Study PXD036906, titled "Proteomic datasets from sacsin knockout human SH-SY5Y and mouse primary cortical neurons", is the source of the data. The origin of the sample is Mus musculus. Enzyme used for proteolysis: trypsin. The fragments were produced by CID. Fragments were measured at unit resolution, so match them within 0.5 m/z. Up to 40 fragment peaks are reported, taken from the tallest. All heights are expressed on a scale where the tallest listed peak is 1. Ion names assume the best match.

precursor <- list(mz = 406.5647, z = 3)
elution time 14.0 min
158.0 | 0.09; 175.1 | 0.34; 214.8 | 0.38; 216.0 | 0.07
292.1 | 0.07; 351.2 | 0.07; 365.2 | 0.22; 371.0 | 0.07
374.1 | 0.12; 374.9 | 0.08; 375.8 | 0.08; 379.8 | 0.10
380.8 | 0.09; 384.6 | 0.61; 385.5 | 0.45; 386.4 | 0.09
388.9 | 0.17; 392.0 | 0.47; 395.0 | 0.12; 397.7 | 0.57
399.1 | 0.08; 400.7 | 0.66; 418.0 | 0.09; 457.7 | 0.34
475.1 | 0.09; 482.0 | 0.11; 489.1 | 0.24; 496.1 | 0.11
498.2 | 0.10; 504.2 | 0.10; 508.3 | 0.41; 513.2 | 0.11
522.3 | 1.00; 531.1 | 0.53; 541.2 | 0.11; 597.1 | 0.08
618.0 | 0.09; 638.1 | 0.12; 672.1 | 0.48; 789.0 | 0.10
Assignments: 175.1 (y1), 351.2 (y6-18^2+), 365.2 (b4^2+), 418.0 (y3), 457.7 (b6^2+), 489.1 (y4), 522.3 (b7^2+)
Suggested sequence: [TMT6plex]-RLTEANER
Probability: 0.99
Error: -0.3 ppm
Observed mass: 1216.672 Da
Residues whose order the peaks leave open: R1-E4